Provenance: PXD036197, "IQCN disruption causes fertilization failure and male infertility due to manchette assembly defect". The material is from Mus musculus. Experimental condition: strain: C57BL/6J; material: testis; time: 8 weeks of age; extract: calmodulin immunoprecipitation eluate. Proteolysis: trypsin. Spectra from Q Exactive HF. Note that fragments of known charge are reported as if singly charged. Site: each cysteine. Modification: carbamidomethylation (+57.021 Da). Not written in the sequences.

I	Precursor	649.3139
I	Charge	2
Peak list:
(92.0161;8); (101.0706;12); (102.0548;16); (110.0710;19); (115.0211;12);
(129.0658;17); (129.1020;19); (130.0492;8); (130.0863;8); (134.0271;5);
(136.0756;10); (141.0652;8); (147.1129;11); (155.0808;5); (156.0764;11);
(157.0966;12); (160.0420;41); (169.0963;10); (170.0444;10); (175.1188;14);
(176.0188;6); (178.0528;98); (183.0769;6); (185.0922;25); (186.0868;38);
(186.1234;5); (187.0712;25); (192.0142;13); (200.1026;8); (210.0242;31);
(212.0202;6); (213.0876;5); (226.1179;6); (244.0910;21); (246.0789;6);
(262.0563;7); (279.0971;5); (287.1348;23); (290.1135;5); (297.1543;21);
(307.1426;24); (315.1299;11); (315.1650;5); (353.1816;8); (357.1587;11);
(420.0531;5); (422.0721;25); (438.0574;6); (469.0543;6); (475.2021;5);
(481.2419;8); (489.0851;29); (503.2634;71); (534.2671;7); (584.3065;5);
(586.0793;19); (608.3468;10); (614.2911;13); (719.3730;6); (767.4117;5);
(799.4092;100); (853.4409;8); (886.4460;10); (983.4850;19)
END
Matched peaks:
147.1129	y1
307.1426	y2
503.2634	y4
799.4092	y7
886.4460	y8
983.4850	y9
129.0658	b2
186.0868	b3
315.1299	b4
129.1020	y1-H2O
130.0863	y1-NH3
290.1135	y2-NH3
614.2911	y5-NH3
101.0706	a2
287.1348	a4
244.0910	GGE internal
297.1543	PAQ internal
353.1816	PSPA internal
357.1587	PVC internal
481.2419	PSPAQ internal
102.0548	E immonium
Assignment: AGGEPSPAQPVCK [firm, 99%]
Calculated monoisotopic mass: 1296.6132 Da | Precursor error: +0.0 ppm | Matched intensity: 45% | Bonds covered: 8 of 12 | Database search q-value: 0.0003 | From protein: Angiomotin-like protein 1 (Amotl1, Q9D4H4) | Residues: 302-314 | Species: Mus musculus | Residues whose order the peaks leave open: A1-G2, P7-Q9, P10-V11